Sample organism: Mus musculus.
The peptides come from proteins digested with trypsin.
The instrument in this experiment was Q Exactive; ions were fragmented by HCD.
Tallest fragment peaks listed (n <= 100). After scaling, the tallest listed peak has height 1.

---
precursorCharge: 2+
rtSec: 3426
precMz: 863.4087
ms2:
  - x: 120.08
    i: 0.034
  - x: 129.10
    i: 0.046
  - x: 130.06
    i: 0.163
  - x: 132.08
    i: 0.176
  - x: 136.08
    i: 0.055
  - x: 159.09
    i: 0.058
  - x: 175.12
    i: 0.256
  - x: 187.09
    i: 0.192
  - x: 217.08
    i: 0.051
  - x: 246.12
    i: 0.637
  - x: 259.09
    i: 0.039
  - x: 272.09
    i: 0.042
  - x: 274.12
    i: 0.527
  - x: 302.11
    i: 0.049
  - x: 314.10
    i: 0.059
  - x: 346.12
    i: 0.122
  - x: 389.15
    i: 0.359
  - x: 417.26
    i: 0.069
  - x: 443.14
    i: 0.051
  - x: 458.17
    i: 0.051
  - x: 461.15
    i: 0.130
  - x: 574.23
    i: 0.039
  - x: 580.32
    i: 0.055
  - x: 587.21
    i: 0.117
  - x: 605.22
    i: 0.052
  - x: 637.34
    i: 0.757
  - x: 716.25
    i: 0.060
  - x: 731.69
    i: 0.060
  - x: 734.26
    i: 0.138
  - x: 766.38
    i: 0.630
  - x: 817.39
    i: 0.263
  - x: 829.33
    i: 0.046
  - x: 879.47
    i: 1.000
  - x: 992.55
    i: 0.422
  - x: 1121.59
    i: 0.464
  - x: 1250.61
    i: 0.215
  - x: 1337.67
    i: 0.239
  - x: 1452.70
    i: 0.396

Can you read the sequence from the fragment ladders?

With a charge of 2+, the precursor at m/z 863.4087 amounts to 1724.803 Da as a neutral molecule.

From a start of water plus a proton (19.018), the y ions read from the C-terminal end:
y1 175.12: +156.10 = R
y? 417.26: +242.14 = tentatively E + L/I, or K + N, order unknown
y? 580.32: +163.06 = Y
y? 637.34: +57.02 = G
y? 766.38: +129.04 = E
y? 879.47: +113.09 = L/I
y? 992.55: +113.08 = L/I
y? 1121.59: +129.04 = E
y? 1337.67: +216.08 = tentatively D + T, or E + S, order unknown
y? 1452.70: +115.03 = D
Delta (MH+ - last y): 273.11 = tentatively C(+57.02) + L/I, or S + W, order unknown

b ladder, read from the N-terminal end, beginning with a proton (1.007):
b2 274.12: +273.11 = tentatively C(+57.02) + L/I, or S + W, order unknown
b3 389.15: +115.03 = D
b5 605.22: +216.07 = tentatively D + T, or E + S, order unknown
b6 734.26: +129.04 = E

Together the steps give [273.11 Da]D[216.07 Da]ELLEGY[242.14 Da]R, with each open stretch written as its mass. Mass does not tell L from I, so L stands for either.

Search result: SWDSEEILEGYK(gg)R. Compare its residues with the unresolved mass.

The gap of 273.11 is SW, calculated 273.111.
The gap of 216.07 is SE, calculated 216.075.
The gap of 242.14 is K(gg), calculated 242.138.
Peptide mass: 1724.801 Da (calculated).

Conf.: 99%
What each peak is: 136.08 immonium Y, 159.09 immonium W, 175.12 y1+, 217.08 int(SE), 246.12 a2+, 259.09 int(EE), 274.12 b2+, 302.11 int(WD), 346.12 int(SEE), 389.15 b3+, 417.26 y2+, 458.17 b4-H2O+, 461.15 int(DSEE), 580.32 y3+, 587.21 b5-H2O+, 605.22 b5+, 637.34 y4+, 716.25 b6-H2O+, 734.26 b6+, 766.38 y5+, 829.33 b7-H2O+, 879.47 y6+, 992.55 y7+, 1121.59 y8+, 1337.67 y10+, 1452.70 y11+